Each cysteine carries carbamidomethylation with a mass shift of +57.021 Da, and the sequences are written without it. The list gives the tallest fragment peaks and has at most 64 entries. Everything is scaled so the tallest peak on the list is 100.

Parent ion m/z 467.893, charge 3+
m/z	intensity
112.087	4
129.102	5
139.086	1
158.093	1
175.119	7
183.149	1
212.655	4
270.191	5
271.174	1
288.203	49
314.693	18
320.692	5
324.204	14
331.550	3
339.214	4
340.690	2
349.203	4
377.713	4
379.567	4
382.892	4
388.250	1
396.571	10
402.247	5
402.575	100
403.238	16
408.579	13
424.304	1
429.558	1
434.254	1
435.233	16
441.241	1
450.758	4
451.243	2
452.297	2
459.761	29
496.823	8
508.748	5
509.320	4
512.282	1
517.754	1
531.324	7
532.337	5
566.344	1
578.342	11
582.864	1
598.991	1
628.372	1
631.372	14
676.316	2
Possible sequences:
#1 RIS[Phospho]LGS[Phospho]PKDLR, 99%
Formula: C53H98N18O22P2
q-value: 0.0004
Protein: Enoyl reductase (ER) domain-containing protein (CELE_ZK829.7, Q23624)
Position in protein: 7-17
Organism: Caenorhabditis elegans
Annotation:
ion	m/z
imm. R-NH3	112.09
y1-NH3	158.09
y1	175.12
b2	270.19
y2-NH3	271.17
y2	288.20
y5^2+	314.69
b3-H3PO4	339.21
y6-H3PO4^2+	349.20
y7-H3PO4^2+	377.71
y8-H3PO4^2+	434.25
prec-H3PO4^3+	435.23
b4-H3PO4	452.30
b9-H3PO4^2+	508.75
b5-H3PO4	509.32
y9-H3PO4^2+	517.75
y4	531.32
y5	628.37
b6-H3PO4	676.32

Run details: This sample is of Caenorhabditis elegans origin. Conditions of this sample: material: whole animals, neuronal proteins labelled by TurboID; genotype: pan-neuronal pkc-1(A160E) gain of function; pan-neuronal TurboID; time: young adult; extract: streptavidin-enriched proteins, phosphopeptides. The digest was prepared with trypsin. Recorded with HCD fragmentation (instrument: Q Exactive HF).